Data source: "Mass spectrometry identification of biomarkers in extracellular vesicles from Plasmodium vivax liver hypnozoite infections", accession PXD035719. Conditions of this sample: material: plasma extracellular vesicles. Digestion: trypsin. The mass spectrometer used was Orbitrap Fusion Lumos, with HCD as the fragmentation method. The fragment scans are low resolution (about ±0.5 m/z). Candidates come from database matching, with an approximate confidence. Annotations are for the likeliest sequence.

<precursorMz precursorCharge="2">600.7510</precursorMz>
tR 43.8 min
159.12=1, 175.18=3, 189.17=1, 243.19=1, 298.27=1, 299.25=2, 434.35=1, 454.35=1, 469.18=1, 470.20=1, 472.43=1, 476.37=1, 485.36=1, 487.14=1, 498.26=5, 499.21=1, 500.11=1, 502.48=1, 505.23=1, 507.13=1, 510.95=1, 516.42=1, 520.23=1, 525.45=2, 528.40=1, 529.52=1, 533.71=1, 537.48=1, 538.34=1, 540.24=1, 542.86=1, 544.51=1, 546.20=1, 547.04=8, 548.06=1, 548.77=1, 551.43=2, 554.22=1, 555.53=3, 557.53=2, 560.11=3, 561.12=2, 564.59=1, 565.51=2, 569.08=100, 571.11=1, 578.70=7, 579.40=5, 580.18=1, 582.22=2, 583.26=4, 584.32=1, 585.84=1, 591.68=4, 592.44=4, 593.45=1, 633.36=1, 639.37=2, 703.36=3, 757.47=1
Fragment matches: y1 +R = 175.18, y5 = 703.36, b5 = 498.26, b5 13C = 499.21
Sequence: TSTADYAM[+15.9949]FR with a sodium ion in place of a proton (+21.982 Da); the site is not settled [35%]
Observed mass: 1199.487 Da